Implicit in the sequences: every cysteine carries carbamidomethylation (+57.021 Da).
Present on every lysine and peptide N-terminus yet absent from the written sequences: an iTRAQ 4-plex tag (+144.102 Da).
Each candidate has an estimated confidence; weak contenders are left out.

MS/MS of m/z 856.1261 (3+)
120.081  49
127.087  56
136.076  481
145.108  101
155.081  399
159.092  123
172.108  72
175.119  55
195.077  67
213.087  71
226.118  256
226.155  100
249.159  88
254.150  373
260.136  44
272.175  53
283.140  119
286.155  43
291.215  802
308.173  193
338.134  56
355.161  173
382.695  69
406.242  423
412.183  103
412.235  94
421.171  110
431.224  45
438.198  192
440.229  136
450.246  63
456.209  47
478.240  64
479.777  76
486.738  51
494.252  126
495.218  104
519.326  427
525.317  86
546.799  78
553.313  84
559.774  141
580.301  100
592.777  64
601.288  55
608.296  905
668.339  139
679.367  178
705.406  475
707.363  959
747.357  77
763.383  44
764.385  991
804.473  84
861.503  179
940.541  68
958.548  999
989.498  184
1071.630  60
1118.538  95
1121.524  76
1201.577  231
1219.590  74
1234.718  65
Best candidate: YWNVGPQETLYLPGVWLDK, secure
Error: +2.1 ppm; Share of listed intensity explained: 83%; Bonds covered: 16 of 18; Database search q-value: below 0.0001; Source protein: Beta-galactosidase-1-like protein 2 (Glb1l2, Q3UPY5); Taxon: Mus musculus; Measured neutral mass: 2565.356 Da
Matched peaks:
958.548 y7
764.385 b5
707.363 b4
608.296 b3
291.215 y1
136.076 Y immonium
705.406 y4
519.326 y3
406.242 y2
155.081 internal-GP
254.150 internal-VGP
226.118 internal-PQ
1201.577 b9-H2O
308.173 b1
989.498 b7
861.503 y6
679.367 a4
355.161 internal-PQE
668.339 internal-PGVWLD
440.229 internal-PGVW
494.252 b2
159.092 W immonium
283.140 internal-GPQ
412.183 internal-GPQE
145.108 tag ion
580.301 a3
1118.538 b8
804.473 y5
553.313 internal-PGVWL
747.357 b5-NH3
479.777 y7++
1219.590 b9
940.541 y7-H2O
1071.630 y8
127.087 internal-GP-CO
456.209 internal-PQET
286.155 internal-VW

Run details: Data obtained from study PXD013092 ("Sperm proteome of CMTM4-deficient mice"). Sample species: Mus musculus. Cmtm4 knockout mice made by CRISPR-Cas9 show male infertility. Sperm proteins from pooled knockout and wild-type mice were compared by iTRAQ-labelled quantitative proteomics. Experimental condition: material: sperm; itraq mix: Cmtm4 knockout and wild type. Proteolysis was carried out with trypsin. Mass spectrometer used: Q Exactive.